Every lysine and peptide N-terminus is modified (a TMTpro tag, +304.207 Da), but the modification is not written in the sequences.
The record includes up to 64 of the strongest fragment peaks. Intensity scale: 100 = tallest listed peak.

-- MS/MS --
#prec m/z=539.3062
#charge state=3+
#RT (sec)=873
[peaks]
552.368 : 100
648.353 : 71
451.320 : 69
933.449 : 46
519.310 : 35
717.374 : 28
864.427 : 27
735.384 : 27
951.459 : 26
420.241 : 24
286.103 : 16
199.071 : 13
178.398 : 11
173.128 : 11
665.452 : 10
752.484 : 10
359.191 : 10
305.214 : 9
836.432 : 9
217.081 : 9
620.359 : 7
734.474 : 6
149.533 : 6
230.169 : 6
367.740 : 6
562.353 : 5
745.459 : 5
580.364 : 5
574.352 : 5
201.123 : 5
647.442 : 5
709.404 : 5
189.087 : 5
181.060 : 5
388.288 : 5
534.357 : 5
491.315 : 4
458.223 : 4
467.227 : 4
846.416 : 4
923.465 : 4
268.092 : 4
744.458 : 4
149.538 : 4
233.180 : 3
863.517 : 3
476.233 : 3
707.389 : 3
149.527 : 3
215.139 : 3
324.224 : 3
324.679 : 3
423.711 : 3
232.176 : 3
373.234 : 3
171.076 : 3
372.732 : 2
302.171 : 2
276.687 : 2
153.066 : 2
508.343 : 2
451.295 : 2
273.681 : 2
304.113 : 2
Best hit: DVESESLTK
Estimated confidence: 0.99
Mods: only the fixed ones | Formula: C57[13C]14H120N12[15N]4O25 | Share of listed intensity explained: 83% | Bonds covered: 8 of 8 | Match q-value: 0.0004 | Source protein: Uncharacterized protein YFR016C (YFR016C, P43597) | Order not shown by the fragments: none
Explained peaks: 451.320 (y1); 552.368 (y2); 276.687 (y2^2); 665.452 (y3); 752.484 (y4); 420.241 (b1); 519.310 (b2); 648.353 (b3); 735.384 (b4); 864.427 (b5); 951.459 (b6); 534.357 (y2-H2O); 647.442 (y3-H2O); 324.224 (y3-H2O^2); 734.474 (y4-H2O); 367.740 (y4-H2O^2); 863.517 (y5-H2O); 717.374 (b4-H2O); 846.416 (b5-H2O); 933.449 (b6-H2O); 491.315 (a2); 620.359 (a3); 707.389 (a4); 836.432 (a5); 923.465 (a6); 173.128 (int(SL-CO)); 189.087 (int(ES-CO)); 199.071 (int(ES-H2O)); 201.123 (int(SL)); 215.139 (int(LT)); 217.081 (int(ES)); 286.103 (int(SES-H2O)); 302.171 (int(SLT)); 304.113 (int(SES)); 305.214 (cleaved tag)

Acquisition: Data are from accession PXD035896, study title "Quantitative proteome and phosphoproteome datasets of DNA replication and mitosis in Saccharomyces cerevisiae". The sample comes from Saccharomyces cerevisiae. The sample: strain: W303; material: cells; genotype: wild type; medium: YEPD (yeast extract, peptone, glucose); method: TMT isobaric labelling. Enzyme: trypsin. Fragmentation method: HCD.